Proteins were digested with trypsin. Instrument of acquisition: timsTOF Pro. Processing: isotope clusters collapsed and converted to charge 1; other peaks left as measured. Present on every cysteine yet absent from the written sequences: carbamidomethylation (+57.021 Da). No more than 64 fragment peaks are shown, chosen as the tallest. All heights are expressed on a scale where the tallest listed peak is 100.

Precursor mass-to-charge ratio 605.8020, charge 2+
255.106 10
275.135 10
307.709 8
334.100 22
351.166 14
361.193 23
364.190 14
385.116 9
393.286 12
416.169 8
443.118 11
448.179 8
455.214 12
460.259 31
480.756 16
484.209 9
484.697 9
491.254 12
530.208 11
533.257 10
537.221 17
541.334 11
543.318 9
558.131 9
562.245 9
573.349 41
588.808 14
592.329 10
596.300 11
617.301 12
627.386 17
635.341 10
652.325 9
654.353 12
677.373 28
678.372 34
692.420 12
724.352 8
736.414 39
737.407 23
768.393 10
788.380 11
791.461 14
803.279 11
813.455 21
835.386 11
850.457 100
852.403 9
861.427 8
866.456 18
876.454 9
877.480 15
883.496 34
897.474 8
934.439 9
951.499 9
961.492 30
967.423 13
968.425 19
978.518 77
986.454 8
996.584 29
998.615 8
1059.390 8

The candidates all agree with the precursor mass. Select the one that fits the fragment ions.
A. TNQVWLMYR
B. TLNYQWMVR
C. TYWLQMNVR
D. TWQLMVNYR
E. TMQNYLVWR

E.

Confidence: 0.99
What each peak is: y2 361.193 | y3 460.259 | y4 573.349 | y5 736.414 | y6 850.457 | y7-NH3 961.492 | y7 978.518